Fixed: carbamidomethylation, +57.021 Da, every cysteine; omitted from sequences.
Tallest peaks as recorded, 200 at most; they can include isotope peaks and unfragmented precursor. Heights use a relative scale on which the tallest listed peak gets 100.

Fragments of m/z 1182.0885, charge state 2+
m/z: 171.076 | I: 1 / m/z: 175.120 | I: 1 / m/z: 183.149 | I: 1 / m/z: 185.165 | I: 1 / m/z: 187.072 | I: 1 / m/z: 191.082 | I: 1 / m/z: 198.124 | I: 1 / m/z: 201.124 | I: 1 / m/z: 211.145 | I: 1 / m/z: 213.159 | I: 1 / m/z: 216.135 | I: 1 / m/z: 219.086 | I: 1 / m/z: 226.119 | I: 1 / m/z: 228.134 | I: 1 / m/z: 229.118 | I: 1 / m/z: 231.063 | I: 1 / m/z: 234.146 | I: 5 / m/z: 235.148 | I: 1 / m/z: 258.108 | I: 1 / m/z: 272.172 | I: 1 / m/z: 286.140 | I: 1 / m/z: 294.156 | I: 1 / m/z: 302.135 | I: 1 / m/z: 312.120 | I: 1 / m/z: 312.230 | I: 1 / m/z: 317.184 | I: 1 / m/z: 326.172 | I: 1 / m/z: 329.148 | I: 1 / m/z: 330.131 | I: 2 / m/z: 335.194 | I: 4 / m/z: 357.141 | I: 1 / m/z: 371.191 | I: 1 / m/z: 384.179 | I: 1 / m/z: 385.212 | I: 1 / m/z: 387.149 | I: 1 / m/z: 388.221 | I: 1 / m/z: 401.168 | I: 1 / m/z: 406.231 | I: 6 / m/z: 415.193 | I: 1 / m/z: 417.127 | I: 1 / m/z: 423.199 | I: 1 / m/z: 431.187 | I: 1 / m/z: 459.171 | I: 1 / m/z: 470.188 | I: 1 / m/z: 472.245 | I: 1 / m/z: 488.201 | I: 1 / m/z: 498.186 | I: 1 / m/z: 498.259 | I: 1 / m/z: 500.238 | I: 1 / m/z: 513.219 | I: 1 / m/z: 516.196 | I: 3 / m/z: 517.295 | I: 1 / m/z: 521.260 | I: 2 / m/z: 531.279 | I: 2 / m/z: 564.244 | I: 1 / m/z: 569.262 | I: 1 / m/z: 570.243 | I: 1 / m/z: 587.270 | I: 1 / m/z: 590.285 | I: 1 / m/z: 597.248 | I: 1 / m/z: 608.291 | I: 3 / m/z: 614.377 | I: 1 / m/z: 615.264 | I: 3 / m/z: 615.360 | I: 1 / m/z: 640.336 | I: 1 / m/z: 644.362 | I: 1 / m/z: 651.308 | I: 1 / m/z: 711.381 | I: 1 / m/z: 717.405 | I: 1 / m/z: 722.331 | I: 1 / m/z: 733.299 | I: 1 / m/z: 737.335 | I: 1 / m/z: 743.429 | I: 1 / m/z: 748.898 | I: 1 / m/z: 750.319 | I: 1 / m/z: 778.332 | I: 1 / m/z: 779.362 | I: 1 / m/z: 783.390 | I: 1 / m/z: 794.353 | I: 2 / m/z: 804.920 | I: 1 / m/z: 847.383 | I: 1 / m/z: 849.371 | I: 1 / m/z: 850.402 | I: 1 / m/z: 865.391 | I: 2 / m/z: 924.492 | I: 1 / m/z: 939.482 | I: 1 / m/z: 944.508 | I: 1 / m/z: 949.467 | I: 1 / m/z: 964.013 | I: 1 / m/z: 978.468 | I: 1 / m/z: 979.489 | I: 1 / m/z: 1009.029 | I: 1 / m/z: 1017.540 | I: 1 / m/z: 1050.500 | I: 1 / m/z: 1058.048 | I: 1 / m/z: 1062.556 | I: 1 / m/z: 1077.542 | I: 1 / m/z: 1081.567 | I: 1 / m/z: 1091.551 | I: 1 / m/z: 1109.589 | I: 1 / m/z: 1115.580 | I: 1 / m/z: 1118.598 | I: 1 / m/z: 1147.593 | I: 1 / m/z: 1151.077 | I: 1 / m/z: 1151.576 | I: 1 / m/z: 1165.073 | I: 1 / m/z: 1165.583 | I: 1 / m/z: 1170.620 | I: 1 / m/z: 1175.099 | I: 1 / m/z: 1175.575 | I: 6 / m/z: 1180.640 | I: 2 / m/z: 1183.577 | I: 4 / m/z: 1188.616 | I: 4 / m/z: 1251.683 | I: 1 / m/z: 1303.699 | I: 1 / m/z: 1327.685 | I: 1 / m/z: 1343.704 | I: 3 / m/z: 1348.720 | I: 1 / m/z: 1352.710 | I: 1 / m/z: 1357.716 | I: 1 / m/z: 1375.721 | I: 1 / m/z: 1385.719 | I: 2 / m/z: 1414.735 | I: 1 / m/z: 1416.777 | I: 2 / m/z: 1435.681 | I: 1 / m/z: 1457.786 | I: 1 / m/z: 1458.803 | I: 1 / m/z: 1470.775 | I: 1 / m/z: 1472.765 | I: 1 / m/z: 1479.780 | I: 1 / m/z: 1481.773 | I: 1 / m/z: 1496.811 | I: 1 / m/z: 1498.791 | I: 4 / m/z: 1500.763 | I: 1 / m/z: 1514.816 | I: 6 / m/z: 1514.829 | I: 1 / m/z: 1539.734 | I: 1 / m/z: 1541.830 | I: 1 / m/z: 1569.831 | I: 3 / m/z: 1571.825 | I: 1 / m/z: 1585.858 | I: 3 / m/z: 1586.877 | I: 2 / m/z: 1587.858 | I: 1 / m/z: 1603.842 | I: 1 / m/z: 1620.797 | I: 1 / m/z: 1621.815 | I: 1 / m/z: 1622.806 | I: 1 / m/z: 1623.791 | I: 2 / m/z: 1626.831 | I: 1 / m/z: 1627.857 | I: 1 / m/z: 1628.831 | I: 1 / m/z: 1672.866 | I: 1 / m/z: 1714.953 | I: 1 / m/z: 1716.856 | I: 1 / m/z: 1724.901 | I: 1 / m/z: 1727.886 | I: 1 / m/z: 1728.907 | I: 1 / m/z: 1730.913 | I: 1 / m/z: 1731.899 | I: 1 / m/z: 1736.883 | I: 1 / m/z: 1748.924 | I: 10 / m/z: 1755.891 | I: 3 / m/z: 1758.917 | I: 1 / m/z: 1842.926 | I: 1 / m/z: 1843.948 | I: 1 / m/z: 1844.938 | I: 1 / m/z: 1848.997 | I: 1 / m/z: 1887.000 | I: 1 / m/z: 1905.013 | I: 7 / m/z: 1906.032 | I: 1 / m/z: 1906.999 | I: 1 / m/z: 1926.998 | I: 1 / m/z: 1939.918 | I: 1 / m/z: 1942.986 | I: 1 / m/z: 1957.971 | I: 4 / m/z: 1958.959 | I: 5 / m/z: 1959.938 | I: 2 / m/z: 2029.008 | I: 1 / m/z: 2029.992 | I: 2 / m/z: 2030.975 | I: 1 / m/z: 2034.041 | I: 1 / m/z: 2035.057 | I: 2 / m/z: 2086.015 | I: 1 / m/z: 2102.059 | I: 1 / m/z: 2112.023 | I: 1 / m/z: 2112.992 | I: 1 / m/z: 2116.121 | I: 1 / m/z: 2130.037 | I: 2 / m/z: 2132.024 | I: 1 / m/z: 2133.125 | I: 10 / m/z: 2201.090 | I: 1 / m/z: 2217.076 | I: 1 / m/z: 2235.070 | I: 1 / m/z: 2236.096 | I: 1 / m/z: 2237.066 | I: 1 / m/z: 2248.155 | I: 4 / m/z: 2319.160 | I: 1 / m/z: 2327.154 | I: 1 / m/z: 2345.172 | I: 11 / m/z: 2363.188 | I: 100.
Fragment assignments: int. PL-CO (183.149); int. EG (187.072); int. VE-CO (201.124); int. PL (211.145); y2-H2O (216.135); int. VE (229.118); b2 (231.063); y2 (234.146); y2 isotope (235.148); int. AGE (258.108); int. VEG (286.140); a3 (302.135); b3-H2O (312.120); y3-H2O (317.184); b3 (330.131); y3 (335.194); int. LAGE (371.191); int. VEGV (385.212); y4-H2O (388.221); int. DVEG (401.168); y4 (406.231); b4 (459.171); a5 (488.201); b5-H2O (498.186); b5 (516.196); y5 (521.260); a6 (587.270); y6-H2O (590.285); b6-H2O (597.248); y6 (608.291); b6 (615.264); y7 (737.335); b7 (778.332); y8 (794.353); b16-H2O(2+) (804.920); y9-H2O (847.383); b8 (849.371); y9 (865.391); y18(2+) (924.492); y10 (978.468); b19(2+) (979.489); y20-NH3(2+) (1009.029); y20(2+) (1017.540); y11 (1091.551); y22-H2O(2+) (1115.580); b11 (1175.575); y12 (1188.616); y13-NH3 (1327.685); a13 (1357.716); b13 (1385.719); y14 (1457.786); b14-NH3 (1481.773); y15-H2O (1496.811); b14 (1498.791); y15 (1514.816); a15 (1541.830); b15 (1569.831); y16 (1585.858); y17-H2O (1730.913); y17-NH3 (1731.899); y17 (1748.924); b17 (1755.891); b18 (1842.926); y19-H2O (1887.000); y19 (1905.013); y19 isotope (1906.032); b19 (1957.971); b19 isotope (1958.959); b20 (2029.008); y20 (2034.041); a21 (2102.059); b21-H2O (2112.023); y21-NH3 (2116.121); b21 (2130.037); y21 (2133.125); b22 (2217.076); y22 (2248.155); prec (2363.188)
Top candidate: DDVEGVYAGLRPLLAGESDATSK
Reliability: 99%
Other contenders: -
Mods: none
Calculated monoisotopic mass: 2362.1652 Da
Precursor mass error: -1.2 ppm
Matched intensity: 75%
Bonds covered: 21 of 22
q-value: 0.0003
Taxon: Streptomyces rimosus
Residues whose order the peaks leave open: L10-R11

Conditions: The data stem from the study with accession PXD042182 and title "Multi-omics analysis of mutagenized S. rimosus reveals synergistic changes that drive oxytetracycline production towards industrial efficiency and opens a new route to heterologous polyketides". The material is from Streptomyces rimosus subsp. rimosus. Experimental condition: material: cells. Enzymatic digestion was performed using trypsin. The data come from Q Exactive HF. The software merged each recognised isotope cluster into one peak at charge 1.